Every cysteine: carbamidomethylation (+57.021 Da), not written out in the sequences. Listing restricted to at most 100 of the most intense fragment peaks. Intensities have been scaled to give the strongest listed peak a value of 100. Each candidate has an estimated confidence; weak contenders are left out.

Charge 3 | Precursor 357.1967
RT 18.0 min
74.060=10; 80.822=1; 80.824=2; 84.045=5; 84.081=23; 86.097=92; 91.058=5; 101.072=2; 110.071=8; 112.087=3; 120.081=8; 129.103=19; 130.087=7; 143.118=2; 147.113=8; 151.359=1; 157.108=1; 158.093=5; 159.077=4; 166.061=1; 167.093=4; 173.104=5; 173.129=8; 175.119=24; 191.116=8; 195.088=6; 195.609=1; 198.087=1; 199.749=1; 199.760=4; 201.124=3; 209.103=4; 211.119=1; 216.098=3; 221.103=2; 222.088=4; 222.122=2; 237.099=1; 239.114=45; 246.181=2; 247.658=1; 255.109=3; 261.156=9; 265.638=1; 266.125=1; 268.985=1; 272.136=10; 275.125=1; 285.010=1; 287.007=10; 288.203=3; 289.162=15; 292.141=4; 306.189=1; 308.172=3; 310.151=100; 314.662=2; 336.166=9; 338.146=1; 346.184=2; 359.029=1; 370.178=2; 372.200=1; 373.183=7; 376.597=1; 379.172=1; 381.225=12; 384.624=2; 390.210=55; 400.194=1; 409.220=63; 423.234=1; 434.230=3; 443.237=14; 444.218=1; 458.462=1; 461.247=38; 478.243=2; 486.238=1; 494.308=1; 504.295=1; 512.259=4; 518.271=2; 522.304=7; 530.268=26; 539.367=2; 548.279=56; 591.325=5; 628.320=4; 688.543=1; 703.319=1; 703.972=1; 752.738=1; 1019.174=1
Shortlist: {"THAVISATNR": 0.99}
Calculated monoisotopic mass: 1068.5676 Da | Intensity explained: 76% | Bonds covered: 8 of 9 | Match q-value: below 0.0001 | Protein: HAMP domain protein (FUT82_15920, A0A0B7H301) | Protein positions: 219-228
Identified fragments:
y1 +R 175.119
y2 +N 289.162
y3 +T 390.210
y3²⁺ 195.609
y4 +A 461.247
y5 +S 548.279
b2 +TH 239.114
b3 +A 310.151
b4 +V 409.220
b5 +I 522.304
y1-H2O 157.108
y1-NH3 158.093
y2-NH3 272.136
y3-H2O 372.200
y3-NH3 373.183
y4-H2O 443.237
y4-NH3 444.218
y4-H2O²⁺ 222.122
y5-H2O 530.268
y5-H2O²⁺ 265.638
b2-H2O 221.103
b3-H2O 292.141
b5-H2O 504.295
b6-H2O 591.325
a1 74.060
a2 211.119
a4 381.225
a5 494.308
SA internal 159.077
IS-CO internal 173.129
TN-H2O internal 198.087
IS internal 201.124
HA internal 209.103
TN internal 216.098
HAV internal 308.172
immonium L/I 86.097
immonium H 110.071
immonium R-NH3 112.087

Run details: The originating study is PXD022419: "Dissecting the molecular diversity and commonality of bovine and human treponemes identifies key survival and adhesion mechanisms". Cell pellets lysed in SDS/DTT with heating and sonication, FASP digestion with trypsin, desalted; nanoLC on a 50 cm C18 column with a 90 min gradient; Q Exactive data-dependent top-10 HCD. The sample: organism: Treponema phagedenis; material: cell pellet. Digest: trypsin. Instrument = Q Exactive.